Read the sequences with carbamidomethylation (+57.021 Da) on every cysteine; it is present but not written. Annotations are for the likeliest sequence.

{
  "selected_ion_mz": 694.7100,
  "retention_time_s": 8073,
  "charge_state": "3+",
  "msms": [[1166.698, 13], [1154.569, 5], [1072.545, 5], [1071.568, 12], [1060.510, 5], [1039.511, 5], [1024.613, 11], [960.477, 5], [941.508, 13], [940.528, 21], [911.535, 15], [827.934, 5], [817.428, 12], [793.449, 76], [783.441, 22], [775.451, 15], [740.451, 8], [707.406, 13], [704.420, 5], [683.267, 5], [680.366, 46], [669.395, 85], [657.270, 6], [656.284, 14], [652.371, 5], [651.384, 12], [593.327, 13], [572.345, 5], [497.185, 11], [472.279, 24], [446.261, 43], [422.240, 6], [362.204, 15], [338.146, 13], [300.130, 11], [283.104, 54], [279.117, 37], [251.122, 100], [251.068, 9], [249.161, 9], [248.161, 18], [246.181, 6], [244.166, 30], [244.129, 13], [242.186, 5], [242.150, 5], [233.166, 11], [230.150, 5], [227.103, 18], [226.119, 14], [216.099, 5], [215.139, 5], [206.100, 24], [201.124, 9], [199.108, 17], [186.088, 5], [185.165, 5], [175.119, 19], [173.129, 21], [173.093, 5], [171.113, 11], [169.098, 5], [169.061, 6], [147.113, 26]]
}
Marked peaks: 669.40 [y6], 283.10 [b3-NH3], 147.11 [y1], 783.44 [y7], 248.16 [y2], 911.54 [y8], 775.45 [y15++], 362.20 [y3], 226.12 [int(TAA-H2O)], 656.28 [b7-H2O], 1166.70 [y11], 244.13 [int(TAA)], 651.38 [y6-H2O], 300.13 [b3], 1024.61 [y9], 169.06 [b2-NH3], 657.27 [b7-NH3], 422.24 [int(NPPI)], 652.37 [y6-NH3], 173.09 [y3-NH3++], 186.09 [b2], 1039.51 [b11-H2O], 572.35 [y5], 230.15 [y2-H2O], 704.42 [y13++]
Top candidate: QGNMTAALQAALKNPPINTK isolated at M+1 - very likely, 90%
PTMs: none | Chemical formula: C89H153N27O28S | Theoretical neutral mass: 2080.1099 Da | Cleavages seen: 13 of 19 | Source protein: Actin-related protein 2/3 complex subunit 5 (ARPC5, O15511) | Residues: 48-67 | Residues whose order the peaks leave open: Q1-G2, M4-T5, L8-Q9, P16-I17

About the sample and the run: The sample originates from Homo sapiens. The sample: material: colon mucosa biopsy (sigmoid); clinical group: ulcerative colitis (non-inflamed tissue); method: nanoLC C18, Q Exactive Plus, positive DDA, label-free. Protein digestion was performed with trypsin. Acquired with HCD fragmentation.